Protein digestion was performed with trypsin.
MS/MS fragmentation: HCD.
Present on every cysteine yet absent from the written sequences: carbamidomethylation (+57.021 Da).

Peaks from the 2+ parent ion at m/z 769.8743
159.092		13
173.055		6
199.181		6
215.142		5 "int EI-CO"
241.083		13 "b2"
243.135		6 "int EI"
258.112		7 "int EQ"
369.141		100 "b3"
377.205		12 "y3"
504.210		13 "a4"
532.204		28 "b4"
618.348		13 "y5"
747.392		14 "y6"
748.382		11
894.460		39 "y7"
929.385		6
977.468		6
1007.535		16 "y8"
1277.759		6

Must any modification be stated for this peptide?
Yes, record cyclisation to pyroglutamate on the N-terminus.

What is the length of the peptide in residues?
Residues: 12.

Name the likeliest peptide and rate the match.
[-17.0265]-QEQYLFEIQTEK, 0.99

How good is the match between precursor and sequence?
Calculation gives m/z 769.8723, hence an error of +2.6 ppm.

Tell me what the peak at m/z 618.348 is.
The peak at m/z 618.348 is assigned to y5, which represents the last 5 residues (IQTEK), charge 1+.

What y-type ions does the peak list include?
y3, y5, y6, y7 and y8.

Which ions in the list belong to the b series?
b2, b3 and b4.